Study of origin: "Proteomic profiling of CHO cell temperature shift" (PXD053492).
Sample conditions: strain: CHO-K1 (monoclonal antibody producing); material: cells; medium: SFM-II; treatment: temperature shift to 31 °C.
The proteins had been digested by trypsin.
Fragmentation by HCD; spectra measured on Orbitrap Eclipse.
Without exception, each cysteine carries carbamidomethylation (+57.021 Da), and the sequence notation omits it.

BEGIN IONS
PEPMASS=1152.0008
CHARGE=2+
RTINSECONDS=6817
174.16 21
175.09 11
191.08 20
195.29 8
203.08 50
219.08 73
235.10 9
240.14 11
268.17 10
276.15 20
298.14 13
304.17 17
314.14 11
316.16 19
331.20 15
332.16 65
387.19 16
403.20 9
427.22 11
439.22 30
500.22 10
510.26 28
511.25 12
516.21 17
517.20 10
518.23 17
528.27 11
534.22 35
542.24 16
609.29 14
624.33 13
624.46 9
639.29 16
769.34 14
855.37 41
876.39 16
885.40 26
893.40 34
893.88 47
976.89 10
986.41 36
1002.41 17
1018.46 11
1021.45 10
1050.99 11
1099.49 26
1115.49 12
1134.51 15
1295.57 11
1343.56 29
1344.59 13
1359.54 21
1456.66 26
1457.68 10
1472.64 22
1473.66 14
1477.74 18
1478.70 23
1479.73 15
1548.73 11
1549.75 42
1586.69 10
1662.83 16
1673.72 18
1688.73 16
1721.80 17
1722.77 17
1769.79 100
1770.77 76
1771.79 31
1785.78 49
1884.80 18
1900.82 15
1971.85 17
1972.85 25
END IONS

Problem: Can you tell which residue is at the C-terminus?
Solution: Lysine, i.e. K.

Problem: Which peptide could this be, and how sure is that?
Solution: M[+15.9949]ALSDPSELDELMSEEAYEK (0.95)

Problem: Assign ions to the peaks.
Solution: {"a2": 191.08, "b2": 219.08, "y2": 276.15, "a3": 304.17, "b3": 332.16, "int ALSD": 387.19, "int PSEL": 427.22, "y3": 439.22, "y4": 510.26, "b5-H2O": 516.21, "b5": 534.22, "y5": 639.29, "y7": 855.37, "y15-H2O++": 876.39, "y15++": 885.40, "y8": 986.41, "y9": 1099.49, "y11": 1343.56, "y12": 1456.66, "y15": 1769.79, "y16": 1884.80, "y17": 1971.85, "y17 13C": 1972.85}

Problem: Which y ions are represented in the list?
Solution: y2, y3, y4, y5, y7, y8, y9, y11, y12, y15, y16 and y17.

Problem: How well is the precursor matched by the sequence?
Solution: A theoretical m/z of 1152.0007 puts the error at +0.1 ppm.